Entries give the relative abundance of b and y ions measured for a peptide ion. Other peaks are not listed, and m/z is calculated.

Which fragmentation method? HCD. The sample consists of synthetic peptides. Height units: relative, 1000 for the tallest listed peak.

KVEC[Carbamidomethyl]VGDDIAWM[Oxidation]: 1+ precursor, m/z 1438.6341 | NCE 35
166.053 [110] y(1)+, 228.171 [50] b(2)+, 352.133 [240] y(2)+,
357.213 [150] b(3)+, 423.170 [100] y(3)+, 517.244 [170] b(4)+,
536.254 [30] y(4)+, 616.312 [470] b(5)+, 673.334 [130] b(6)+,
788.361 [500] b(7)+, 823.329 [20] y(7)+, 903.388 [1000] b(8)+,
1016.472 [440] b(9)+, 1087.509 [480] b(10)+, 1273.588 [230] b(11)+

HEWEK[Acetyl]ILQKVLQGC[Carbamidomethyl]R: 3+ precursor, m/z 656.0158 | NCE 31
267.109 [460] b(2)+, 376.672 [150] b(5)++, 520.230 [170] y(4)+,
633.314 [1000] y(5)+, 667.367 [130] b(10)++, 732.382 [560] y(6)+,
752.336 [200] b(5)+, 757.430 [130] y(12)++, 850.469 [800] y(13)++,
860.477 [460] y(7)+, 865.420 [590] b(6)+, 914.991 [150] y(14)++,
978.504 [220] b(7)+, 988.536 [460] y(8)+, 1101.620 [390] y(9)+,
1106.563 [160] b(8)+

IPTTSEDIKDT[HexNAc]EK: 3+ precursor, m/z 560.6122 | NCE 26
147.113 [98] y(1)+, 211.144 [220] b(2)+, 312.192 [24] b(3)+,
493.264 [146] b(9)++, 634.299 [268] y(9)++, 684.822 [49] y(10)++,
735.346 [342] y(11)++, 744.341 [195] b(7)+, 783.873 [1000] y(12)++,
1267.590 [146] y(9)+

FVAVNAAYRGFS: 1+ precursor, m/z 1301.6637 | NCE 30
247.144 [320] b(2)+, 318.181 [460] b(3)+, 466.241 [200] y(4)+,
602.330 [280] b(6)+, 673.367 [290] b(7)+, 700.341 [230] y(6)+,
771.378 [240] y(7)+, 992.531 [1000] b(9)+, 1049.553 [300] b(10)+,
1196.621 [500] b(11)+

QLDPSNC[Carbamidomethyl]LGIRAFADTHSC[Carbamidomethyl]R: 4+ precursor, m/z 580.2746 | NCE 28
175.119 [40] y(1)+, 242.150 [110] b(2)+, 280.124 [130] y(4)++,
330.648 [530] y(5)++, 357.177 [40] b(3)+, 422.182 [140] y(3)+,
464.226 [40] y(12)+++, 501.921 [20] y(13)+++, 555.265 [90] y(14)+++,
559.241 [30] y(4)+, 593.279 [100] y(15)+++, 622.290 [190] y(16)+++,
654.641 [1000] y(17)+++, 655.305 [660] b(6)+, 692.983 [270] y(18)+++,
695.836 [150] y(12)++, 730.677 [40] y(19)+++, 752.378 [130] y(13)++,
832.393 [210] y(14)++, 889.415 [130] y(15)++, 932.931 [190] y(16)++

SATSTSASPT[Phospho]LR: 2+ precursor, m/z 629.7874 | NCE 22
159.076 [190] b(2)+, 175.119 [170] y(1)+, 260.124 [300] b(3)+,
288.203 [100] y(2)+, 347.156 [90] b(4)+, 448.204 [170] b(5)+,
456.713 [90] y(8)++, 500.229 [50] y(9)++, 535.236 [120] b(6)+,
550.753 [470] y(10)++, 566.270 [680] y(4)+, 606.273 [170] b(7)+,
653.302 [970] y(5)+, 693.305 [120] b(8)+, 724.339 [620] y(6)+,
811.371 [1000] y(7)+, 912.419 [520] y(8)+, 999.451 [450] y(9)+,
1100.498 [90] y(10)+

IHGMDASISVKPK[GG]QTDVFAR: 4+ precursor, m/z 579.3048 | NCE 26
175.119 [20] y(1)+, 246.156 [20] y(2)+, 251.150 [100] b(2)+,
313.142 [10] b(6)++, 356.658 [40] b(7)++, 393.224 [70] y(3)+,
413.200 [10] b(8)++, 456.716 [30] b(9)++, 468.265 [20] y(11)+++,
492.293 [110] y(4)+, 497.276 [50] y(12)+++, 534.970 [50] y(13)+++,
554.239 [30] b(5)+, 563.981 [10] y(14)+++, 570.298 [40] b(11)++,
588.312 [170] y(9)++, 607.320 [120] y(5)+, 608.309 [50] b(16)+++,
625.276 [110] b(6)+, 652.359 [180] y(10)++, 688.690 [20] y(18)+++,
701.894 [170] y(11)++, 708.367 [120] y(6)+, 712.308 [340] b(7)+,
734.376 [70] y(19)+++, 745.410 [1000] y(12)++, 801.952 [170] y(13)++,
825.392 [50] b(8)+, 836.426 [30] y(7)+, 845.468 [100] y(14)++,
880.986 [10] y(15)++, 938.500 [20] y(16)++, 1175.617 [90] y(9)+

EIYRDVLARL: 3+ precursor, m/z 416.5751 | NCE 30
132.102 [70] y(1)+, 236.666 [40] y(4)++, 243.134 [10] b(2)+,
288.203 [60] y(2)+, 359.240 [880] y(3)+, 421.764 [220] y(7)++,
472.324 [1000] y(4)+, 503.296 [820] y(8)++, 559.838 [110] y(9)++,
571.393 [60] y(5)+, 677.325 [30] b(5)+, 686.420 [60] y(6)+,
776.394 [20] b(6)+

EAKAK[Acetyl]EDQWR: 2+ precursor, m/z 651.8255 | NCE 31
175.119 [120] y(1)+, 201.087 [20] b(2)+, 329.182 [50] b(3)+,
361.198 [100] y(2)+, 400.219 [140] b(4)+, 452.220 [20] y(6)++,
487.738 [10] y(7)++, 489.257 [350] y(3)+, 551.786 [690] y(8)++,
570.325 [70] b(5)+, 587.304 [260] y(9)++, 604.284 [230] y(4)+,
699.367 [20] b(6)+, 733.326 [460] y(5)+, 814.394 [30] b(7)+,
903.432 [620] y(6)+, 942.453 [10] b(8)+, 974.469 [1000] y(7)+,
1102.564 [110] y(8)+

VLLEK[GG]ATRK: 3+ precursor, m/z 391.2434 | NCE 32
147.113 [90] y(1)+, 213.160 [300] b(2)+, 303.214 [110] y(2)+,
359.222 [370] y(5)++, 404.262 [240] y(3)+, 423.743 [380] y(6)++,
475.299 [860] y(4)+, 480.285 [1000] y(7)++, 536.827 [380] y(8)++,
717.437 [850] y(5)+, 846.479 [870] y(6)+, 959.563 [120] y(7)+

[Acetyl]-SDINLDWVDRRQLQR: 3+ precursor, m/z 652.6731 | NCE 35
175.119 [300] y(1)+, 245.077 [50] b(2)+, 303.178 [20] y(2)+,
350.714 [120] y(5)++, 358.161 [290] b(3)+, 416.262 [40] y(3)+,
428.765 [1000] y(6)++, 472.204 [90] b(4)+, 486.278 [30] y(7)++,
535.812 [20] y(8)++, 544.320 [80] y(4)+, 585.288 [50] b(5)+,
628.852 [280] y(9)++, 686.366 [90] y(10)++, 700.421 [50] y(5)+,
706.849 [20] b(11)++, 742.908 [70] y(11)++, 799.929 [170] y(12)++,
827.421 [40] b(13)++, 856.471 [40] y(13)++, 891.450 [50] b(14)++,
913.985 [20] y(14)++

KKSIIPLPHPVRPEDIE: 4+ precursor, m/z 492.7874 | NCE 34
129.102 [500] b(2)++, 148.060 [840] y(1)+, 229.160 [30] b(4)++,
257.197 [190] b(2)+, 261.145 [70] y(2)+, 285.702 [170] b(5)++,
334.229 [70] b(6)++, 344.229 [40] b(3)+, 390.771 [30] b(7)++,
439.297 [70] b(8)++, 457.313 [430] b(4)+, 466.917 [70] y(12)+++,
477.748 [80] y(8)++, 542.307 [20] y(14)+++, 546.278 [290] y(9)++,
570.002 [650] b(15)+++, 594.804 [1000] y(10)++, 602.267 [30] y(5)+,
607.696 [80] b(16)+++, 651.346 [70] y(11)++, 699.872 [720] y(12)++,
756.414 [110] y(13)++, 758.368 [30] y(6)+, 780.534 [50] b(7)+,
857.436 [30] y(7)+, 954.489 [890] y(8)+, 1091.548 [60] y(9)+,
1188.601 [130] y(10)+

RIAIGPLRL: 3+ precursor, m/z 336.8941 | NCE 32
132.102 [70] y(1)+, 249.674 [210] y(4)++, 270.192 [190] b(2)+,
288.203 [200] y(2)+, 341.230 [1000] b(3)+, 401.287 [410] y(3)+,
454.314 [90] b(4)+, 498.340 [270] y(4)+, 511.335 [90] b(5)+,
555.361 [470] y(5)+, 668.445 [20] y(6)+

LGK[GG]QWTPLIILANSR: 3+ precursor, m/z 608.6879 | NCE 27
171.113 [20] b(2)+, 175.119 [10] y(1)+, 280.661 [30] y(5)++,
337.203 [70] y(6)++, 376.194 [170] y(3)+, 393.745 [50] y(7)++,
413.251 [50] b(3)+, 414.722 [100] b(6)++, 447.231 [790] y(4)+,
463.248 [80] b(7)++, 498.814 [320] y(9)++, 519.790 [190] b(8)++,
541.309 [50] b(4)+, 549.338 [20] y(10)++, 560.315 [1000] y(5)+,
576.332 [280] b(9)++, 632.874 [110] b(10)++, 673.399 [930] y(6)+,
689.416 [40] b(11)++, 727.389 [100] b(5)+, 786.483 [490] y(7)+,
827.475 [20] y(13)++, 828.436 [350] b(6)+, 855.986 [20] y(14)++,
899.567 [90] y(8)+, 925.489 [20] b(7)+, 996.620 [440] y(9)+,
1038.573 [260] b(8)+, 1151.657 [230] b(9)+, 1264.741 [40] b(10)+